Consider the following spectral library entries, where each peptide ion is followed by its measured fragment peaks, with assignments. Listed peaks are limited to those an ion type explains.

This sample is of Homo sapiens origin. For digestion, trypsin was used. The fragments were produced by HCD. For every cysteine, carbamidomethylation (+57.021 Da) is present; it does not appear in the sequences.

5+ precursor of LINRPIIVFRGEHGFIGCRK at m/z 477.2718
productMz = 110.071 RelativeIntensity = 399 ion = H immonium
productMz = 120.081 RelativeIntensity = 596 ion = F immonium
productMz = 129.102 RelativeIntensity = 90 ion = y1-H2O
productMz = 199.180 RelativeIntensity = 833 ion = a2
productMz = 227.174 RelativeIntensity = 114 ion = b2
productMz = 317.178 RelativeIntensity = 157 ion = y5++
productMz = 390.712 RelativeIntensity = 75 ion = y6++
productMz = 419.222 RelativeIntensity = 243 ion = y7++
productMz = 463.244 RelativeIntensity = 82 ion = y3
productMz = 481.288 RelativeIntensity = 90 ion = int. INRP
productMz = 520.265 RelativeIntensity = 999 ion = y4
productMz = 559.299 RelativeIntensity = 116 ion = y14+++
productMz = 594.371 RelativeIntensity = 115 ion = b5
productMz = 629.345 RelativeIntensity = 78 ion = y16+++
productMz = 633.349 RelativeIntensity = 634 ion = y5
productMz = 707.456 RelativeIntensity = 100 ion = b6
productMz = 732.365 RelativeIntensity = 78 ion = y12++
productMz = 780.415 RelativeIntensity = 139 ion = y6
productMz = 781.903 RelativeIntensity = 94 ion = y13++
productMz = 837.438 RelativeIntensity = 170 ion = y7
Estimated probability: 0.99